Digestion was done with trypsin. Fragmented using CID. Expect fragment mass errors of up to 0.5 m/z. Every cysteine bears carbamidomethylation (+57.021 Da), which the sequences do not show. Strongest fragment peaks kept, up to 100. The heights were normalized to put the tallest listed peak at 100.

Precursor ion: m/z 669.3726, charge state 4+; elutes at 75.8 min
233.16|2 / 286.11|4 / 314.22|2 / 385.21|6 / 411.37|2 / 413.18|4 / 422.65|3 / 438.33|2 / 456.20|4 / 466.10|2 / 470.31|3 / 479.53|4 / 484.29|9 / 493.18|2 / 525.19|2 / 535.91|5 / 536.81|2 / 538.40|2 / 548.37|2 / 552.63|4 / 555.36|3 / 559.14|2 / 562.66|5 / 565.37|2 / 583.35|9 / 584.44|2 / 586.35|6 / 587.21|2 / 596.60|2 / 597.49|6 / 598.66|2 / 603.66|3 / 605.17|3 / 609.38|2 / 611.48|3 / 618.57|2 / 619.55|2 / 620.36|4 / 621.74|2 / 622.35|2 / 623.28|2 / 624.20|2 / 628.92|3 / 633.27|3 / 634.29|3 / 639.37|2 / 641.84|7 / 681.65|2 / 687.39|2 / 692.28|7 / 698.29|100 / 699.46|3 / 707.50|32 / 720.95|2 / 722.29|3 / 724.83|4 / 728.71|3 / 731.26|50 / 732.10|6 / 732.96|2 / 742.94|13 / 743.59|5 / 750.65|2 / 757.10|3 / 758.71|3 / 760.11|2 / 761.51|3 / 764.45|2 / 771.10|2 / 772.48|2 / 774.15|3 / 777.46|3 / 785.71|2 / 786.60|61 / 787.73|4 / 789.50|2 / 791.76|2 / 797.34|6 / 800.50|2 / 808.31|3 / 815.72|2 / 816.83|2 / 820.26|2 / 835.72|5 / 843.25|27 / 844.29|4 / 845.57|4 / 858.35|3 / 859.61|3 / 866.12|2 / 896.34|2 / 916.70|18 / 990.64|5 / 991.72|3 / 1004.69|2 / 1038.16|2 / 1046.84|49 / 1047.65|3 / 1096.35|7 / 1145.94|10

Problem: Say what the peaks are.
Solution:
707.50 → y12++
742.94 → y13++
786.60 → y14++
843.25 → y15++
916.70 → y16++
1046.84 → y18++
698.29 → y18+++
731.26 → y19+++
1145.94 → y20++
286.11 → b3
385.21 → b4
484.29 → b5
583.35 → b6
584.44 → b6 iso1

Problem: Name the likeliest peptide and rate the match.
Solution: GIDVVVPYFISALETILPDRELSK
Confidence: high, 99%

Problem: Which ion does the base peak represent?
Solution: Ion y18+++ is the peak at m/z 698.29: the last 18 residues (PYFISALETILPDRELSK), charge 3+.